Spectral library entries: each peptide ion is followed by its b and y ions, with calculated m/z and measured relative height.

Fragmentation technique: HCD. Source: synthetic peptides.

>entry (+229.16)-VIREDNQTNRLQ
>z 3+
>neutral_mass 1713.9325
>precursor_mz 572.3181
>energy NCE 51
Mass | rel. int. | Ion
--- | --- | ---
147.08 | 320 | y1
260.16 | 90 | y2
299.72 | 110 | b3²⁺
329.24 | 999 | b1
416.26 | 110 | y3
421.75 | 410 | b5²⁺
442.32 | 460 | b2
478.77 | 130 | b6²⁺
530.30 | 120 | y4
542.80 | 50 | b7²⁺
631.35 | 150 | y5
650.35 | 60 | b9²⁺
759.41 | 40 | y6
842.49 | 50 | b5
873.45 | 80 | y7
956.54 | 30 | b6

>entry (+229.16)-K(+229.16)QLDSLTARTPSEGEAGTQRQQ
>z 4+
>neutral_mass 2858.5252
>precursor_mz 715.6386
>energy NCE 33
Mass | rel. int. | Ion
--- | --- | ---
147.08 | 160 | y1
275.14 | 30 | y2
294.22 | 130 | b1²⁺
358.25 | 190 | b2²⁺
414.79 | 150 | b3²⁺
431.24 | 60 | y3
472.30 | 999 | b4²⁺
491.30 | 150 | b9³⁺
515.82 | 110 | b5²⁺
524.99 | 70 | b10³⁺
559.29 | 50 | y4
572.36 | 120 | b6²⁺
586.35 | 40 | b12³⁺
587.43 | 40 | b1
622.88 | 100 | b7²⁺
629.36 | 260 | b13³⁺
644.30 | 60 | y12²⁺
648.37 | 40 | b14³⁺
658.40 | 60 | b8²⁺
660.34 | 70 | y5
691.38 | 420 | b15³⁺
715.06 | 200 | b16³⁺
717.36 | 220 | y6
734.07 | 170 | b17³⁺
767.75 | 90 | b18³⁺
788.40 | 240 | y7
810.44 | 60 | b19³⁺
858.92 | 70 | y16²⁺
958.97 | 330 | y18²⁺
974.47 | 160 | y9
1016.49 | 70 | y19²⁺
1137.06 | 30 | y21²⁺
1287.59 | 70 | y12

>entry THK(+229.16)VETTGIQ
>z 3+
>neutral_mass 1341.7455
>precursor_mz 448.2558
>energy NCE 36
Mass | rel. int. | Ion
--- | --- | ---
147.08 | 999 | y1
239.11 | 322 | b2
260.16 | 22 | y2
298.69 | 544 | b3²⁺
348.22 | 278 | b4²⁺
412.75 | 389 | b5²⁺
463.27 | 111 | b6²⁺
513.79 | 44 | b7²⁺
542.30 | 455 | b8²⁺
596.37 | 133 | b3
598.85 | 44 | b9²⁺
695.44 | 78 | b4
824.48 | 100 | b5
925.53 | 11 | b6
1083.60 | 33 | b8

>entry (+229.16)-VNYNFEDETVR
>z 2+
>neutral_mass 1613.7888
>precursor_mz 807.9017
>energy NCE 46
Mass | rel. int. | Ion
--- | --- | ---
175.12 | 999 | y1
274.19 | 160 | y2
329.24 | 460 | b1
375.24 | 220 | y3
443.28 | 609 | b2
504.28 | 470 | y4
606.34 | 270 | b3
619.30 | 100 | y5
720.39 | 420 | b4
748.35 | 30 | y6
867.46 | 80 | b5
895.42 | 40 | y7
996.50 | 30 | b6
1009.46 | 30 | y8
1111.53 | 60 | b7
1286.56 | 20 | y10

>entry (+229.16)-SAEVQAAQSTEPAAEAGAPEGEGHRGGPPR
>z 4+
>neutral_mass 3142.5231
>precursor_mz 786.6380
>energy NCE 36
Mass | rel. int. | Ion
--- | --- | ---
175.12 | 11 | y1
369.22 | 11 | y3
388.24 | 11 | b2
417.23 | 11 | y8²⁺
483.27 | 34 | y5
510.26 | 69 | y10²⁺
517.28 | 264 | b3
604.96 | 57 | y19³⁺
616.35 | 264 | b4
623.31 | 115 | y12²⁺
658.83 | 34 | y13²⁺
687.34 | 184 | y14²⁺
722.86 | 207 | y15²⁺
744.41 | 287 | b5
787.38 | 253 | y16²⁺
815.45 | 253 | b6
822.90 | 161 | y17²⁺
833.45 | 34 | y8
858.41 | 92 | y18²⁺
886.48 | 264 | b7
906.94 | 999 | y19²⁺
971.46 | 92 | y20²⁺
1014.54 | 80 | b8
1019.51 | 34 | y10
1021.99 | 92 | y21²⁺
1065.50 | 172 | y22²⁺
1101.57 | 11 | b9
1129.53 | 46 | y23²⁺
1331.66 | 46 | b11

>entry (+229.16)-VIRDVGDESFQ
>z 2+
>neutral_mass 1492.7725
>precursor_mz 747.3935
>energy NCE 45
Mass | rel. int. | Ion
--- | --- | ---
147.08 | 999 | y1
294.14 | 172 | y2
406.76 | 21 | b5²⁺
435.27 | 54 | b6²⁺
442.32 | 473 | b2
492.79 | 988 | b7²⁺
557.31 | 140 | b8²⁺
598.42 | 86 | b3
713.45 | 97 | b4
869.54 | 43 | b6
984.57 | 311 | b7
1113.61 | 43 | b8
1200.64 | 21 | b9

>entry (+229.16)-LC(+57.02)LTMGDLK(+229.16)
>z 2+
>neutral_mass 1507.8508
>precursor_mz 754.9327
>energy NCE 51
Mass | rel. int. | Ion
--- | --- | ---
343.25 | 999 | b1
376.28 | 300 | y1
489.36 | 210 | y2
503.28 | 829 | b2
616.37 | 150 | b3
661.41 | 40 | y4
717.42 | 70 | b4
792.45 | 20 | y5
848.46 | 20 | b5
905.48 | 10 | b6
1020.51 | 20 | b7

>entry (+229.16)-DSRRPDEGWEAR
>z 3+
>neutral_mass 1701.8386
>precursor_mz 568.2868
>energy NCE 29
Mass | rel. int. | Ion
--- | --- | ---
175.12 | 260 | y1
246.16 | 929 | y2
345.20 | 340 | b1
372.72 | 170 | b4²⁺
421.25 | 40 | b5²⁺
478.76 | 719 | b6²⁺
543.28 | 130 | b7²⁺
558.27 | 180 | y9²⁺
588.33 | 30 | b3
618.30 | 100 | y5
664.83 | 50 | b9²⁺
679.83 | 290 | y11²⁺
729.35 | 999 | b10²⁺
747.34 | 340 | y6
764.87 | 240 | b11²⁺
959.42 | 70 | y8

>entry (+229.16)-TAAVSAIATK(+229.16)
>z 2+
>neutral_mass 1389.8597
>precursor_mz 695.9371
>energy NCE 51
Mass | rel. int. | Ion
--- | --- | ---
331.22 | 749 | b1
376.28 | 160 | y1
402.26 | 999 | b2
473.29 | 939 | b3
477.32 | 140 | y2
548.36 | 100 | y3
572.36 | 390 | b4
659.39 | 380 | b5
661.44 | 20 | y4
730.43 | 90 | b6
843.51 | 20 | b7

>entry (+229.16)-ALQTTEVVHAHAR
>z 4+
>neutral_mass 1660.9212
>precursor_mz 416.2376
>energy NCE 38
Mass | rel. int. | Ion
--- | --- | ---
175.12 | 310 | y1
192.11 | 60 | y3²⁺
227.63 | 50 | y4²⁺
246.16 | 140 | y2
296.16 | 589 | y5²⁺
301.21 | 999 | b1
345.69 | 200 | y6²⁺
383.21 | 370 | y3
395.23 | 80 | y7²⁺
414.29 | 879 | b2
454.25 | 689 | y4
459.75 | 90 | y8²⁺
510.27 | 90 | y9²⁺
542.35 | 260 | b3
591.31 | 549 | y5
643.40 | 30 | b4
690.38 | 260 | y6
789.45 | 130 | y7
918.49 | 50 | y8

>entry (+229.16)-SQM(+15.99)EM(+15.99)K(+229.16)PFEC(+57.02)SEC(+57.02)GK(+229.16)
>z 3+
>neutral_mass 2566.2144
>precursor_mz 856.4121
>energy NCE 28
Mass | rel. int. | Ion
--- | --- | ---
317.20 | 493 | b1
376.28 | 213 | y1
433.30 | 599 | y2
445.26 | 426 | b2
593.33 | 932 | y3
613.32 | 999 | b6²⁺
671.80 | 493 | y9²⁺
721.34 | 320 | b4
722.37 | 386 | y4
735.38 | 360 | b8²⁺
799.90 | 599 | b9²⁺
809.40 | 706 | y5
868.37 | 120 | b5
879.92 | 333 | b10²⁺
923.43 | 120 | b11²⁺
923.95 | 586 | y11²⁺
969.43 | 719 | y6
987.95 | 213 | b12²⁺
988.47 | 280 | y12²⁺
1098.48 | 373 | y7
1342.60 | 693 | y9

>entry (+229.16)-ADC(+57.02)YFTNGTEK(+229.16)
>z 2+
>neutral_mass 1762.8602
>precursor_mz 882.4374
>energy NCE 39
Mass | rel. int. | Ion
--- | --- | ---
301.21 | 310 | b1
376.28 | 619 | y1
416.23 | 999 | b2
505.32 | 220 | y2
576.26 | 400 | b3
606.37 | 100 | y3
663.39 | 260 | y4
739.33 | 340 | b4
777.43 | 180 | y5
878.48 | 220 | y6
886.40 | 220 | b5
987.44 | 90 | b6
1025.55 | 140 | y7
1101.49 | 100 | b7
1158.51 | 50 | b8
1188.61 | 50 | y8
1259.56 | 20 | b9
1348.64 | 70 | y9
1388.60 | 50 | b10
1463.67 | 40 | y10

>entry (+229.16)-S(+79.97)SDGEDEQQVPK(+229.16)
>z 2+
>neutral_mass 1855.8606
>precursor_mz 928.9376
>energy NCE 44
Mass | rel. int. | Ion
--- | --- | ---
376.28 | 240 | y1
397.17 | 50 | b1
473.33 | 999 | y2
572.40 | 70 | y3
599.23 | 60 | b3
785.29 | 30 | b5
900.32 | 50 | b6

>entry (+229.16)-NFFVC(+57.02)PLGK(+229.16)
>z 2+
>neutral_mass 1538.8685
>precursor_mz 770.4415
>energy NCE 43
Mass | rel. int. | Ion
--- | --- | ---
322.22 | 10 | y4²⁺
344.21 | 999 | b1
376.28 | 270 | y1
433.30 | 609 | y2
491.28 | 879 | b2
546.38 | 130 | y3
638.35 | 819 | b3
643.43 | 779 | y4
737.42 | 310 | b4
803.46 | 330 | y5
897.45 | 170 | b5
902.53 | 90 | y6
1049.60 | 40 | y7
1107.59 | 10 | b7
1164.61 | 10 | b8
1196.67 | 20 | y8